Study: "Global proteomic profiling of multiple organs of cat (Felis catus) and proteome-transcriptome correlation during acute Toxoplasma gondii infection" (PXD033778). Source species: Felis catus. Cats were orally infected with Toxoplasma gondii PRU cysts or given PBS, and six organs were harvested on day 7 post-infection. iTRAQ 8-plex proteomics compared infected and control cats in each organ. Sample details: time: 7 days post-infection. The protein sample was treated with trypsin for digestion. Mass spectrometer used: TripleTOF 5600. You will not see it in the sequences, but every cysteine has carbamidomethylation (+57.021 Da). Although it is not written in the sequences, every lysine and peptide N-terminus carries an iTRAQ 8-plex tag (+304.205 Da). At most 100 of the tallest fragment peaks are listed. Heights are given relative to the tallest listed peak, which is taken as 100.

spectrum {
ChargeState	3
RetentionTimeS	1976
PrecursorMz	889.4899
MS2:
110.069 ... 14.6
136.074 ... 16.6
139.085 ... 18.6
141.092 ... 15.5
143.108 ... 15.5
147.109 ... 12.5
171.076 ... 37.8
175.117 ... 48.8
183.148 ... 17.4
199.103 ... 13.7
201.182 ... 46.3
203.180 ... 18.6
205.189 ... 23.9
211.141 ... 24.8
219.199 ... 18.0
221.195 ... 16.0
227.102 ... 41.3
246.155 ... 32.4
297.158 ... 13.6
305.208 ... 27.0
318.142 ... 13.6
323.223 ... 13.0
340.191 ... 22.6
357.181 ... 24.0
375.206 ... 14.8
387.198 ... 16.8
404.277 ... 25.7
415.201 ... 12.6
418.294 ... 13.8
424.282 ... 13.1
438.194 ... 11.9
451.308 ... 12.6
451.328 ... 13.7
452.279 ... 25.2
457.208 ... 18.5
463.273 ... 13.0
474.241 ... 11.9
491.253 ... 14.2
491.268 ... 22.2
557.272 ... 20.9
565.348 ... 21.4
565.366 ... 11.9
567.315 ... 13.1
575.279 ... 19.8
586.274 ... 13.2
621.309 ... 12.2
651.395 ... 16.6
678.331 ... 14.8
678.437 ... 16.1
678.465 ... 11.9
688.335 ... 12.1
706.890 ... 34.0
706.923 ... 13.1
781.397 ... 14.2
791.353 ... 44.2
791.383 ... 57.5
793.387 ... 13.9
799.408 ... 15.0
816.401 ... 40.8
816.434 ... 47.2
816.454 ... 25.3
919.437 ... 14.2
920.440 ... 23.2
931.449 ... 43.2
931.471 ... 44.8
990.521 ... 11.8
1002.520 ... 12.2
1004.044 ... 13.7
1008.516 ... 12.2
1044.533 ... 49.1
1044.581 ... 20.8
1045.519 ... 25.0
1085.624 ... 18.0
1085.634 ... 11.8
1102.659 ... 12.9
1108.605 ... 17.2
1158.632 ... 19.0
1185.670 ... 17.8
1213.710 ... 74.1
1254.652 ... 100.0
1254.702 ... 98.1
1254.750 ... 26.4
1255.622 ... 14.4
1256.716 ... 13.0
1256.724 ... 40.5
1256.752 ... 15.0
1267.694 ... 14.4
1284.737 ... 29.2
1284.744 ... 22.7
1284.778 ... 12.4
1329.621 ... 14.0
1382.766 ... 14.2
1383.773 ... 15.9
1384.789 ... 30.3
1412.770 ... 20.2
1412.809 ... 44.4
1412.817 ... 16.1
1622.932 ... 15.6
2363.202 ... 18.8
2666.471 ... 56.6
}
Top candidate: VGRPSNIGQAQPIIDQLAEEAR (99%)
Modifications: only the fixed ones | Formula: C107[13C]7H192N35[15N]O37 | Precursor mass error: +0.9 ppm | Matched intensity: 33% | Bond coverage: 12 of 21 | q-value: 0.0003 | Species: Felis catus | Neutral mass: 2665.448 Da
Identified fragments: 175.117 y1 | 246.155 y2 | 297.158 int(AQP) | 357.181 y3-H2O | 375.206 y3 | 404.277 b1 | 557.272 y5-H2O | 567.315 int(PIIDQ) | 575.279 y5 | 706.890 b11 2+ | 799.408 y7-NH3 | 816.434 y7 | 931.449 y8 | 1044.533 y9 | 1085.634 b8 | 1213.710 b9 | 1254.652 y11 | 1267.694 b10-NH3 | 1284.737 b10 | 1384.789 a11 | 1412.809 b11 | 1622.932 b13 | 2666.471 precursor